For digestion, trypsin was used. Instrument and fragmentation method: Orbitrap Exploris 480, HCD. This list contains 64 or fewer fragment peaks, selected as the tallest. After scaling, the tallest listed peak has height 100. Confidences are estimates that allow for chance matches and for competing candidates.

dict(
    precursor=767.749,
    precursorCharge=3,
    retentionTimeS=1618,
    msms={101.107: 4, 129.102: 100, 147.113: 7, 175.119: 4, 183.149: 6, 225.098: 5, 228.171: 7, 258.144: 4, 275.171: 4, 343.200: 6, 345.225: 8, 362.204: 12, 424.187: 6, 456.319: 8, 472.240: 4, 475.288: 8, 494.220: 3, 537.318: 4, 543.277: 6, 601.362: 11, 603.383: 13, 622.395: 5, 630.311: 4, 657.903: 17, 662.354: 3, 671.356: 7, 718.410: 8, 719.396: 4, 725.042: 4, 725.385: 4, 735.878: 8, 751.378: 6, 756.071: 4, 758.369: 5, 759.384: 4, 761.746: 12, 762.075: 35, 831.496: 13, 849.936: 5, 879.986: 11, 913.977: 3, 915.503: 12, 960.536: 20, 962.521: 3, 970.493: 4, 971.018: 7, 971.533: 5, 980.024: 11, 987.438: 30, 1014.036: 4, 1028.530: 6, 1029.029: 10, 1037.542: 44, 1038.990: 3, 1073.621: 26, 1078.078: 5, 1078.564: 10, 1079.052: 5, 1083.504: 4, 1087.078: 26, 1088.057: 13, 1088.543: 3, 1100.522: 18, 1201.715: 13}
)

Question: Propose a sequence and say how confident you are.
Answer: KVDEASQNDIKLELDKLSQK (99%)

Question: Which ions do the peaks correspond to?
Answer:
mz,ion
101.107,a1
129.102,y1-H2O
147.113,y1
228.171,b2
258.144,y2-NH3
275.171,y2
343.200,b3
362.204,y3
472.240,b4
475.288,y4
494.220,b9 2+
537.318,y9 2+
543.277,b5
601.362,y10 2+
603.383,y5
630.311,b6
657.903,y11 2+
662.354,b12-H2O 2+
671.356,b12 2+
718.410,y6
735.878,b13 2+
758.369,b7
761.746,parent-H2O 3+
762.075,parent-NH3 3+
831.496,y7
849.936,b15 2+
879.986,y15 2+
913.977,b16 2+
915.503,y16 2+
960.536,y8
971.018,y17-H2O 2+
980.024,y17 2+
987.438,b9
1014.036,b18 2+
1028.530,y18-H2O 2+
1029.029,y18-NH3 2+
1037.542,y18 2+
1073.621,y9
1078.564,y19-NH3 2+
1083.504,b10-NH3
1087.078,y19 2+
1100.522,b10
1201.715,y10

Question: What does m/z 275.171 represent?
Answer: m/z 275.171 = y2; the last 2 residues (QK), charge 1+.

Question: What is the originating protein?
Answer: Inositol-1-monophosphatase (Amuc_1242, B2URI2), residues 30 to 49.

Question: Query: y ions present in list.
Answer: y1, y2, y3, y4, y5, y6, y7, y8, y9, y10, y11, y15, y16, y17, y18 and y19.

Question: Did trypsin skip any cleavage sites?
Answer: The number of missed sites is 3: after K1, K11 and K16.